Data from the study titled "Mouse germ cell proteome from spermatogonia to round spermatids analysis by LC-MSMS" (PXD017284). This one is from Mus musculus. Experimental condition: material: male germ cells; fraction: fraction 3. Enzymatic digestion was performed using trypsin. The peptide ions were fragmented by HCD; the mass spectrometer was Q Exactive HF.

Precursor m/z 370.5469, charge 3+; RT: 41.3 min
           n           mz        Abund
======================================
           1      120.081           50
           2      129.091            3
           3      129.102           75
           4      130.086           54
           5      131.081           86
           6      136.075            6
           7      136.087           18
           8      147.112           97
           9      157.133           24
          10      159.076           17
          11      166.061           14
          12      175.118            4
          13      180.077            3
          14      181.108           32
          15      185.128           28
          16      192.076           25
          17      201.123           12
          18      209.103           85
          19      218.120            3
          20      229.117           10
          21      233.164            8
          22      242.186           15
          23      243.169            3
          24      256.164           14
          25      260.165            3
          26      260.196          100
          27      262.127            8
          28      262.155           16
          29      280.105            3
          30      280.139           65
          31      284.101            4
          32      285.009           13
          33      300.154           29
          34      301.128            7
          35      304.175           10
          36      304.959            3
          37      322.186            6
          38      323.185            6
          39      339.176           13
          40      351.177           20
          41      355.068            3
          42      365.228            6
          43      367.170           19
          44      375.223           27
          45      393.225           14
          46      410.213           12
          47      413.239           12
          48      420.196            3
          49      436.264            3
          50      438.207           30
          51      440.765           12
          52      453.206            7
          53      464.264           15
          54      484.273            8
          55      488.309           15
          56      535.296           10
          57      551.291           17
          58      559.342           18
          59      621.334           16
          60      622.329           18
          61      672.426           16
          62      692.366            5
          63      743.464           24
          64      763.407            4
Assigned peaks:
147.112 → y1
260.196 → y2
375.223 → y3
488.309 → y4
559.342 → y5
672.426 → y6
743.464 → y7
440.765 → y8(2+)
159.076 → b2
367.170 → b4
438.207 → b5
551.291 → b6
622.329 → b7
129.102 → y1-H2O
130.086 → y1-NH3
242.186 → y2-H2O
243.169 → y2-NH3
420.196 → b5-H2O
131.081 → a2
339.176 → a4
410.213 → a5
157.133 → AL-CO internal
181.108 → AH-CO internal
185.128 → AL internal
201.123 → LD-CO internal
209.103 → AH internal
229.117 → LD internal
256.164 → ALA internal
280.139 → AAH internal
300.154 → ALD internal
322.186 → HAL internal
351.177 → AAHA internal
393.225 → AHAL internal
413.239 → LALD internal
Proposed peptides: {"SAAHALALDLK": 0.99}
Modified residues: none
Formula: C49H84N14O15
Monoisotopic mass: 1108.6241 Da
Precursor mass error: -4.7 ppm
Intensity explained: 78%
Bonds covered: 9 of 10
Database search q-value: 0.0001
Organism: Mus musculus
Precursor neutral mass: 1108.619 Da
Order not shown by the fragments: S1-A2